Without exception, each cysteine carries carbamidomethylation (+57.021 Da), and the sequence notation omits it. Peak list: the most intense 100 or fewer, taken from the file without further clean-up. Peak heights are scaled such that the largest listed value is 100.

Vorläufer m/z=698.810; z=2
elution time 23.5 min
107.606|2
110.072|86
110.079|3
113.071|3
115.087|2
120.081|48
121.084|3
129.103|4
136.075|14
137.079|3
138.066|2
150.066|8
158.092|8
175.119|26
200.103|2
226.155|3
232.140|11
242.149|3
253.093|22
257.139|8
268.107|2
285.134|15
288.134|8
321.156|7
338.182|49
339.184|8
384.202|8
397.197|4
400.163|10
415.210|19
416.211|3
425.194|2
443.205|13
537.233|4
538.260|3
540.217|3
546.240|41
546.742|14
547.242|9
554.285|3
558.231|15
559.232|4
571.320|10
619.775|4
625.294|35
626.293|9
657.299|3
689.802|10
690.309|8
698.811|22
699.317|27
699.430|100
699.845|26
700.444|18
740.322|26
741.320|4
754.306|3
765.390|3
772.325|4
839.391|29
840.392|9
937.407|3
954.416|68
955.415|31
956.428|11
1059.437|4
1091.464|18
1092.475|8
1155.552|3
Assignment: GTFHDVDSAEYR - 99%
Modified residues: none | Formula: C60H85N17O22 | Stretches of unproven order: G1-T2, A9-E10
Identified fragments:
H immonium 110.072
F immonium 120.081
F immonium 13C 121.084
Y immonium 136.075
Y immonium 13C 137.079
y1-NH3+ 158.092
y1+ 175.119
internal HD 253.093
internal FH-CO 257.139
internal FH 285.134
b3-H2O+ 288.134
y2-NH3+ 321.156
y2+ 338.182
y2+ 13C 339.184
internal FHD 400.163
a4+ 415.210
a4+ 13C 416.211
b4-H2O+ 425.194
b4+ 443.205
y9-H2O++ 537.233
y4+ 538.260
b5-H2O+ 540.217
y9++ 546.240
y9++ 13C 546.742
y9++ 13C2 547.242
b5+ 558.231
b5+ 13C 559.232
y10++ 619.775
y5+ 625.294
y5+ 13C 626.293
b6+ 657.299
precursor-H2O++ 689.802
precursor-H2O++ 13C 690.309
precursor++ 698.811
precursor++ 13C 699.317
y6+ 740.322
y6+ 13C 741.320
b7+ 772.325
y7+ 839.391
y7+ 13C 840.392
y8+ 954.416
y8+ 13C 955.415
b10+ 1059.437

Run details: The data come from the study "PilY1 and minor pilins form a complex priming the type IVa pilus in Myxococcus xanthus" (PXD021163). The sample was obtained from Myxococcus xanthus DK 1622. Sample conditions: strain: DK1622 derivative. Protease used: trypsin. These spectra were measured on Q Exactive.